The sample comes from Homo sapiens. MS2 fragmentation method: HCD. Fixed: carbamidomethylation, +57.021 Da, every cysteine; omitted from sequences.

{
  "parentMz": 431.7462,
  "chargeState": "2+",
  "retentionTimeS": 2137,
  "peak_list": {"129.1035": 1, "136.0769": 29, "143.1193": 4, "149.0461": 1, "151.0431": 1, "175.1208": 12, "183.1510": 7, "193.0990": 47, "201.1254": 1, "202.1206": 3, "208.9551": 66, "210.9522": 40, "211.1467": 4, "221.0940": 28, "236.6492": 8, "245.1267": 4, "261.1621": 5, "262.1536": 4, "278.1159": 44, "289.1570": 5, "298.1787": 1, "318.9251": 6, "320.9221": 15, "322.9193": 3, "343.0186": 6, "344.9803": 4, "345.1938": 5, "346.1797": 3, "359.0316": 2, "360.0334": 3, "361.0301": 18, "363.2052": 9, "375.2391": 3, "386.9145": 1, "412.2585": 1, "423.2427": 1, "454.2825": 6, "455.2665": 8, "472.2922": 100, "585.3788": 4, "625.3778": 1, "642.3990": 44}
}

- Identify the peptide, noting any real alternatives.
  GYGLPISR
Assignment confidence: 99%
Other possibilities: n/a

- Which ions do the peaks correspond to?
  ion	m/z
Imm-Y	136.0769
y1	175.1208
internal-LP-CO	183.1510
a2	193.0990
internal-IS	201.1254
internal-LP	211.1467
b2	221.0940
y4++	236.6492
y2-NH3	245.1267
y2	262.1536
b3	278.1159
internal-PIS	298.1787
y3	375.2391
y4-H2O	454.2825
y4-NH3	455.2665
y4	472.2922
y5	585.3788
y6-NH3	625.3778
y6	642.3990